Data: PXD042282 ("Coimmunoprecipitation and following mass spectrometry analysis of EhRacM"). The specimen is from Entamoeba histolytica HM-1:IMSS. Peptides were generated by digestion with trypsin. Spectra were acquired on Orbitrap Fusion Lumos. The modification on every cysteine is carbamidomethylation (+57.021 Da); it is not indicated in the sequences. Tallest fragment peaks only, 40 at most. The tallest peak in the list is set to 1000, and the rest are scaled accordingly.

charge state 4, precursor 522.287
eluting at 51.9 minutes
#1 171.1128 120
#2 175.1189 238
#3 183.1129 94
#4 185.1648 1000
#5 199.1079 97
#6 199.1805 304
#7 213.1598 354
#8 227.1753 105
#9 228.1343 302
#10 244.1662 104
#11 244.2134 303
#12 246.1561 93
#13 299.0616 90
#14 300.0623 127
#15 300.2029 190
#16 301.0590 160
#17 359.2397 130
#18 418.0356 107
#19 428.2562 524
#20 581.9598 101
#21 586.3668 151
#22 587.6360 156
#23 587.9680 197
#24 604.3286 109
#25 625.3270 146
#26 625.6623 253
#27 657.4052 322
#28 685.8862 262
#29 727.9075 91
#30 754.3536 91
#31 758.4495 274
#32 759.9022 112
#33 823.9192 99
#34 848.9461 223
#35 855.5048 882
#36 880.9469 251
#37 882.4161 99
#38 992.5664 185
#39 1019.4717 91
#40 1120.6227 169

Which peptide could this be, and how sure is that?
VLLNEM(ox)HIQHPTANLIAR (99%)

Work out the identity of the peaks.
175.1189 -> y1; 246.1561 -> y2; 359.2397 -> y3; 586.3668 -> y5; 657.4052 -> y6; 758.4495 -> y7; 855.5048 -> y8; 428.2562 -> y8^2+; 992.5664 -> y9; 1120.6227 -> y10; 685.8862 -> y12^2+; 823.9192 -> y14^2+; 880.9469 -> y15^2+; 587.6360 -> y15^3+; 625.3270 -> y16^3+; 213.1598 -> b2; 848.9461 -> y15-CH4SO^2+; 185.1648 -> a2; 171.1128 -> int(PT-CO); 199.1079 -> int(PT); 199.1805 -> int(LL-CO); 227.1753 -> int(LL); 228.1343 -> int(LN); 587.9680 -> y15^3+ M+1; 625.6623 -> y16^3+ M+1

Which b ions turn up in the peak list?
b2.

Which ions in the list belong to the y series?
y1, y2, y3, y5, y6, y7, y8, y9, y10, y12, y14, y15 and y16.

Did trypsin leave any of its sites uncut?
Missed sites: 0.

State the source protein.
T-complex protein 1 subunit zeta (EHI_178980, C4LUW1), residues 642 to 659; it is shared, with other genes numbering 1.